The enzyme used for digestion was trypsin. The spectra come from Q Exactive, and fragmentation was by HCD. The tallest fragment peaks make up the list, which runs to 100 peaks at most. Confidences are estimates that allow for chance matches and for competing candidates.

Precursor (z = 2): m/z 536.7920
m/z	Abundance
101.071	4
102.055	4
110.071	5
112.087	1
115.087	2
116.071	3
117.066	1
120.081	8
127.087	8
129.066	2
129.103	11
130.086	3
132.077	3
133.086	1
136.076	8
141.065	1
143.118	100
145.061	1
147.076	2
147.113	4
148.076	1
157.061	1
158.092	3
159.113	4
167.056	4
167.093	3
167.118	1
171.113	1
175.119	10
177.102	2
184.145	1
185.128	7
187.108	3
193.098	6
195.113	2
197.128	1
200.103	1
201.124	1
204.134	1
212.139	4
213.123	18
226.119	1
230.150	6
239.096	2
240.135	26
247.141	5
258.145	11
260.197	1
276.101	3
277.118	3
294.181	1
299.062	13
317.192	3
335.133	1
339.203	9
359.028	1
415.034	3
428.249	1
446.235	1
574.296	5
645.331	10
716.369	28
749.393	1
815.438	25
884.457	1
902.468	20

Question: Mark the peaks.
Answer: y1 +R at 175.119 | y3 +AA at 317.192 | y4 +E at 446.235 | y5 +Q at 574.296 | y6 +A at 645.331 | y7 +A at 716.369 | y8 +V at 815.438 | y9 +S at 902.468 | b1 +[Carbamidomethyl]-L at 171.113 | b2 +S at 258.145 | b4 +VA at 428.249 | y1-NH3 at 158.092 | y9-H2O at 884.457 | b2-H2O at 240.135 | b3-H2O at 339.203 | a1 at 143.118 | a2 at 230.150 | internal SV-CO at 159.113 | internal SV at 187.108 | internal AQ at 200.103 | Q immonium at 101.071 | E immonium at 102.055 | R-NH3 immonium at 112.087

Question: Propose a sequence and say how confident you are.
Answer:
  [Carbamidomethyl]-LSVAAQEAAR, 0.85

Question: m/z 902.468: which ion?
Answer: The peak at m/z 902.468 comes from y9, that is, the last 9 residues (SVAAQEAAR), charge 1+.

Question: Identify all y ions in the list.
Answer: y1, y3, y4, y5, y6, y7, y8 and y9.